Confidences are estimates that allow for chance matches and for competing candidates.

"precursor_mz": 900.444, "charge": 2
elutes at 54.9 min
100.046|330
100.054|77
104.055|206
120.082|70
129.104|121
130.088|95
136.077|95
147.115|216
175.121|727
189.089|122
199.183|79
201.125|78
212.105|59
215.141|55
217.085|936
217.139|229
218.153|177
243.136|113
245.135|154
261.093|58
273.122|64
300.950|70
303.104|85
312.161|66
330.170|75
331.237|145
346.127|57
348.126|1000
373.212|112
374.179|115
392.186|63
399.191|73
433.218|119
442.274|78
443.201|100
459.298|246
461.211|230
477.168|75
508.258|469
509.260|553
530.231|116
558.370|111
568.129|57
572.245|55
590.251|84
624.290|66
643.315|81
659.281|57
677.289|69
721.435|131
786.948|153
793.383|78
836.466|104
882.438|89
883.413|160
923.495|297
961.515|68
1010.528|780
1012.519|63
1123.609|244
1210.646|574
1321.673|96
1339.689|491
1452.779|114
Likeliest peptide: SEMIESLSSDYVQLAK, 90%
Chemical formula: C77H126N18O29S | Theoretical neutral mass: 1798.8659 Da | Intensity explained: 67% | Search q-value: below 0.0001 | Residues whose order the peaks leave open: S1-E2
Ion assignments:
Imm-M 104.055
y_1-H2O 129.104
y_1-NH3 130.088
Imm-Y 136.077
y_1 147.115
a_2 189.089
y_2-NH3 201.125
IE-CO internal 215.141
b_2 217.085
MI-CO internal 217.139
y_2 218.153
IE internal 243.136
MI internal 245.135
EM internal 261.093
IES-H2O internal 312.161
IES internal 330.170
y_3 331.237
b_3 348.126
EMI internal 374.179
a_4 433.218
y_4-NH3 442.274
b_4-H2O 443.201
y_4 459.298
b_4 461.211
y_5 558.370
b_5-H2O 572.245
b_5 590.251
b_6-H2O 659.281
b_6 677.289
y_6 721.435
y_7 836.466
y_8 923.495
y_9 1010.528
y_10 1123.609
y_11 1210.646
y_12-H2O 1321.673
y_12 1339.689
y_13 1452.779

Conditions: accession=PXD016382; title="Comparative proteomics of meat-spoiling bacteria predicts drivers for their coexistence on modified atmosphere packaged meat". Sample conditions: material: bacterial cells; medium: meat simulation medium; time: exponential growth phase. The digesting enzyme was trypsin. Measured on Q Exactive HF-X (HCD).